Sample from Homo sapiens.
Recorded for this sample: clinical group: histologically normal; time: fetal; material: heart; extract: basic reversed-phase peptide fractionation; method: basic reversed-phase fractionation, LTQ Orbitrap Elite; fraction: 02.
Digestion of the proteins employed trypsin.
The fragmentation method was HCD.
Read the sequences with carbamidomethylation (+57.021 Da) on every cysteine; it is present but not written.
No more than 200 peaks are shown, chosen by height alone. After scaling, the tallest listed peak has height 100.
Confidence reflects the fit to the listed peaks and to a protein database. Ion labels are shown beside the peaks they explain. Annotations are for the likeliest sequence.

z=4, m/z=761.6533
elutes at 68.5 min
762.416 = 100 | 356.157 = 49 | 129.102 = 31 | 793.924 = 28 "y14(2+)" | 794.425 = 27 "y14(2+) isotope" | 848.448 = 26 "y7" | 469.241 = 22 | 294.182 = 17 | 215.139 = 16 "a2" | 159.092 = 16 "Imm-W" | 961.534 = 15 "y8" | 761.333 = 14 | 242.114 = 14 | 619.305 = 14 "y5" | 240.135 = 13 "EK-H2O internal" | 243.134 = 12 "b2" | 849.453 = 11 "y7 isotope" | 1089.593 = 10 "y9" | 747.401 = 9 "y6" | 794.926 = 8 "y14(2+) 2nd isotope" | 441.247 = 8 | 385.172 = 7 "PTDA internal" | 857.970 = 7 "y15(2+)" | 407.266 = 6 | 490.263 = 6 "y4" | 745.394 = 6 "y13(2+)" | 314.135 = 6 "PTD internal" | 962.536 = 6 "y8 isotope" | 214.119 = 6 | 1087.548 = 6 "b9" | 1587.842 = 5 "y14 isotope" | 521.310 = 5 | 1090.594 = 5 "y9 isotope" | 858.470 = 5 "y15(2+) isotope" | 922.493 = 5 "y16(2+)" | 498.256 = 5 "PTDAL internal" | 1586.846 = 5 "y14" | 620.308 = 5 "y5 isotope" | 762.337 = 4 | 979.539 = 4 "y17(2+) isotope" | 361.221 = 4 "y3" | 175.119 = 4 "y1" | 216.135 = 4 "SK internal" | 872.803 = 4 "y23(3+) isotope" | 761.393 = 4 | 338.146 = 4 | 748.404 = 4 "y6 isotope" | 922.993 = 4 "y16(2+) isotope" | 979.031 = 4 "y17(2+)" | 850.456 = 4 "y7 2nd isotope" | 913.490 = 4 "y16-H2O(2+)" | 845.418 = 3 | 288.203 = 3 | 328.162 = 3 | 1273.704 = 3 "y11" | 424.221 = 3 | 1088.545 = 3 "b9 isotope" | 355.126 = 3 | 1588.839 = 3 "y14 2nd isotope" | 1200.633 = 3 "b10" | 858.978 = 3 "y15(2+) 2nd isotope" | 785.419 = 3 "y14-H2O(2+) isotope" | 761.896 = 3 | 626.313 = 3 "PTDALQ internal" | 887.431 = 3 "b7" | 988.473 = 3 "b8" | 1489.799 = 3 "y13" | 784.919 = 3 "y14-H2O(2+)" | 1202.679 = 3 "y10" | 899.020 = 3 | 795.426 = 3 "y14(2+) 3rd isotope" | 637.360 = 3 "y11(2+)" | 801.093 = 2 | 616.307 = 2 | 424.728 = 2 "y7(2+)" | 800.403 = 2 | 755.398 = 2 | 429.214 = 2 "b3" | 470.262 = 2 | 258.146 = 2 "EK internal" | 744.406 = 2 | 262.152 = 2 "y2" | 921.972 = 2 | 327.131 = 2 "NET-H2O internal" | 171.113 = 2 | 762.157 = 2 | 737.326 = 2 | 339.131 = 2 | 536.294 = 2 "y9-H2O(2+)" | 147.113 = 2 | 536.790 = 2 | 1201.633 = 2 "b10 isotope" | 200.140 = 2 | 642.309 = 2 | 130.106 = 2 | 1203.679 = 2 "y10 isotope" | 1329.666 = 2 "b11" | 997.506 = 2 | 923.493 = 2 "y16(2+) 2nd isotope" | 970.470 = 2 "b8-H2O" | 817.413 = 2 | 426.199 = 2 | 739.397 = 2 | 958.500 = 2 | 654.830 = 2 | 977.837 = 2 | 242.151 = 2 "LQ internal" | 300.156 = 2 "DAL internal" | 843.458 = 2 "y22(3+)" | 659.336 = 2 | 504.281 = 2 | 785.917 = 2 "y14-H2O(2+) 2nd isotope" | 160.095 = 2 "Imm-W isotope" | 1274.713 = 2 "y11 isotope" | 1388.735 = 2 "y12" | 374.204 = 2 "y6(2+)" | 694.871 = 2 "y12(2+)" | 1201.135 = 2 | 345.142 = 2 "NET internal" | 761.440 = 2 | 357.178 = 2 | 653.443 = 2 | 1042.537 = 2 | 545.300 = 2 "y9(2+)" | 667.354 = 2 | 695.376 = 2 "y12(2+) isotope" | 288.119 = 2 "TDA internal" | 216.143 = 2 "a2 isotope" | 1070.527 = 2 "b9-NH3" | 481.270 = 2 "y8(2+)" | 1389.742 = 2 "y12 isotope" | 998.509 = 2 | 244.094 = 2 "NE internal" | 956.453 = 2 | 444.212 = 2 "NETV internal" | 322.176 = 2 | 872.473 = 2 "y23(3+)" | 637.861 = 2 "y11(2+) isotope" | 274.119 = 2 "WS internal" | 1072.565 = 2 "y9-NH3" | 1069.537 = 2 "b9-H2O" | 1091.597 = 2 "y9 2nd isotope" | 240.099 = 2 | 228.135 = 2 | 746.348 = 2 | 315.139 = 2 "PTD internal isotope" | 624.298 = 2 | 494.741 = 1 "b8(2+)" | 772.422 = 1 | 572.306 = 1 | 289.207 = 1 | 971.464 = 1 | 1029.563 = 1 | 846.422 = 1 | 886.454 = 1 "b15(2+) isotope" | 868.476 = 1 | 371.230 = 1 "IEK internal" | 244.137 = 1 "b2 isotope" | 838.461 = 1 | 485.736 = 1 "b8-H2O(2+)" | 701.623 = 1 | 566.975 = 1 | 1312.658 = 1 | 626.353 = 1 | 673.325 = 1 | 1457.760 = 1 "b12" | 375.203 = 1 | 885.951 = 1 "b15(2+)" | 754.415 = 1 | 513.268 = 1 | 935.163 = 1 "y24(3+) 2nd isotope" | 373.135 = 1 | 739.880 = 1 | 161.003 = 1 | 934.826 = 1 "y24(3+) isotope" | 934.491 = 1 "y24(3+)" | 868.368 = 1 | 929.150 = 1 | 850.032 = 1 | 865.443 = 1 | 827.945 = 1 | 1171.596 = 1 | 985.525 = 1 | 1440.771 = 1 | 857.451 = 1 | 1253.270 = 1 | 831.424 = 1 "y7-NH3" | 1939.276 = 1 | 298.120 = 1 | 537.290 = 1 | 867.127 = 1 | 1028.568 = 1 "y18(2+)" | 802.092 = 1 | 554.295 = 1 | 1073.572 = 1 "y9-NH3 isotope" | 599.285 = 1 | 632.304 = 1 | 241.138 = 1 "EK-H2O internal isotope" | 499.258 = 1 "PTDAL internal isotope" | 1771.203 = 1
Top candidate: IEWSKNETVIEKPTDALQITKEEVSR
Conf.: 0.99
Alternatives: none
PTMs: none; Formula: C133H219N35O46; Calculated monoisotopic mass: 3042.5873 Da; Mass error: -1.1 ppm; Intensity explained: 51%; Bonds covered: 22 of 25; Observed mass: 3042.584 Da; Order taken from the database: I1-E2, K5-E7